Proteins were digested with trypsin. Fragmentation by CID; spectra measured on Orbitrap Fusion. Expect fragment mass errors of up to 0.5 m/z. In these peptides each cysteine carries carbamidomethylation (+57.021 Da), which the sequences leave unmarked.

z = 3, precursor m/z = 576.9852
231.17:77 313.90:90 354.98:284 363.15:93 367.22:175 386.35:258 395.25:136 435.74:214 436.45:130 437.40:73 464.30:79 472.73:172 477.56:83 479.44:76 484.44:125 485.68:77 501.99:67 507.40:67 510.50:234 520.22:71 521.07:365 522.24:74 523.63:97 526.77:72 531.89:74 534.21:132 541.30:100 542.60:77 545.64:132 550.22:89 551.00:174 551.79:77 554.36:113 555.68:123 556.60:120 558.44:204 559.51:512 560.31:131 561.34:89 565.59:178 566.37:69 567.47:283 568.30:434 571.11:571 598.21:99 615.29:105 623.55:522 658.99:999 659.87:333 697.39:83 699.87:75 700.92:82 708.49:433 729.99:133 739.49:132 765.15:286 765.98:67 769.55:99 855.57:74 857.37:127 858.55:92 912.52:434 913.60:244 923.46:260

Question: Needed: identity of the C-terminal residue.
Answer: R = arginine.

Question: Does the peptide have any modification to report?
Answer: Modifications to report: none.

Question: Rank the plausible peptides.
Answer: EALVAKCGENVNIRR
Assignment confidence: near certain, 99%
Not ruled out: none close

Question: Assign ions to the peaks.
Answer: 395.25: b4-H2O, 479.44: y8^2, 484.44: b5, 510.50: y13^3, 534.21: y14^3, 541.30: y4-NH3, 558.44: y4, 559.51: y9^2, 571.11: parent-H2O^3, 623.55: y10^2, 658.99: y11^2, 708.49: y12^2, 765.15: y13^2